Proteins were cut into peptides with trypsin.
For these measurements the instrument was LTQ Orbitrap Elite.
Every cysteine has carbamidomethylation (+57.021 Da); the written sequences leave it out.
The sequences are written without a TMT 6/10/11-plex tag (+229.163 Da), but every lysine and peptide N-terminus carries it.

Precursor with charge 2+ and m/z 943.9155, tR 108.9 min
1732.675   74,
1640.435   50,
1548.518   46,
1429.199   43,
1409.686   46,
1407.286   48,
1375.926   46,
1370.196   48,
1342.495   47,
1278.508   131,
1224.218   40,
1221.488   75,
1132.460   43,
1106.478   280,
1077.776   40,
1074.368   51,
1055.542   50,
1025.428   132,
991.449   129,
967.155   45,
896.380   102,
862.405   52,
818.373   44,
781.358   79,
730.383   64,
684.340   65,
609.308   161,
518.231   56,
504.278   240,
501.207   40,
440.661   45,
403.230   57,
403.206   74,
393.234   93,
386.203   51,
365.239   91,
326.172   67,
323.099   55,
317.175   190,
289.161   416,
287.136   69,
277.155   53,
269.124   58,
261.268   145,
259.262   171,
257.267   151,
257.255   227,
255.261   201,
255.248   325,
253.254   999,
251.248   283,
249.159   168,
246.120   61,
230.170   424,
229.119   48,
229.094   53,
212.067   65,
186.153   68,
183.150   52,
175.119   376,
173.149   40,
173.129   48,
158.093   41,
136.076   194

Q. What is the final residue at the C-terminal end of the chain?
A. Residue: arginine (R).

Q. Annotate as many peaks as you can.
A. 175.119 [y1 +R], 403.230 [y3 +VE], 504.278 [y4 +T], 862.405 [y7 +WGD], 991.449 [y8 +E], 1106.478 [y9 +D], 393.234 [b1 +Y], 609.308 [b3 +TD], 781.358 [b5 +GN(+0.98)], 896.380 [b6 +D], 1025.428 [b7 +E], 158.093 [y1-NH3], 287.136 [y2-NH3], 386.203 [y3-NH3], 365.239 [a1], 136.076 [imm(Y)], 230.170 [intact tag]

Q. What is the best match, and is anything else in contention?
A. YTDGN(+0.98)DEWGDTVER - 0.99

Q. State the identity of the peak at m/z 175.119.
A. The signal at m/z 175.119 corresponds to y1, namely the last residue (R), charge 1+.

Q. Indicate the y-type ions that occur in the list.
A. y1, y3, y4, y7, y8 and y9.

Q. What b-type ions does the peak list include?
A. b1, b3, b5, b6 and b7.

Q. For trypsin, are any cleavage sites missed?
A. No site was missed.